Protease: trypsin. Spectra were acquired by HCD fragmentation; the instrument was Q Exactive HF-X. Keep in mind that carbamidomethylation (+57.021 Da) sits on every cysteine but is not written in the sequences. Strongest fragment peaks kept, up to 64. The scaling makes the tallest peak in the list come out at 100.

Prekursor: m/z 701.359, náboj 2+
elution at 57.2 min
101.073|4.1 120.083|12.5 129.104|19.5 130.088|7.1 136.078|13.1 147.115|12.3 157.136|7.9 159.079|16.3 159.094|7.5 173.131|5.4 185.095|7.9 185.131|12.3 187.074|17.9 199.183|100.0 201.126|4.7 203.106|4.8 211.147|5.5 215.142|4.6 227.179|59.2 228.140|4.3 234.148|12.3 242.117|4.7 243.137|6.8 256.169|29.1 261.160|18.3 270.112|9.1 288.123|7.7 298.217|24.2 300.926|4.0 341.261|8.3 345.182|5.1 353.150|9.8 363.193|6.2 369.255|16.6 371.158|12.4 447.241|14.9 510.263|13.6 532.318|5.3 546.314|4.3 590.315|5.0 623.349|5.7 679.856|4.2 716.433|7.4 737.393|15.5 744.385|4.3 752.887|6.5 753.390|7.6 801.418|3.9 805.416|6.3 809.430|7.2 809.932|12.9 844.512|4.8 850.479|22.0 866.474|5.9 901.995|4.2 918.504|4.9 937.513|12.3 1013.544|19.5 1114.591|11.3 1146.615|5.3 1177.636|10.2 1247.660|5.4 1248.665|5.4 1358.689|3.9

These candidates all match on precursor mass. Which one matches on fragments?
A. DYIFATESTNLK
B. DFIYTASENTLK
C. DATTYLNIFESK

C (DATTYLNIFESK).

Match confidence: firm, 99%
Peak assignments: y1 = 147.115, y2 = 234.148, y3 = 363.193, y4 = 510.263, y5 = 623.349, y6 = 737.393, y7 = 850.479, y8 = 1013.544, y9 = 1114.591, b2 = 187.074, b3 = 288.123, y1-18 = 129.104, y1-17 = 130.088, y3-18 = 345.182, b3-18 = 270.112, b4-18 = 371.158, a2 = 159.079, Imm-F = 120.083, Imm-Y = 136.078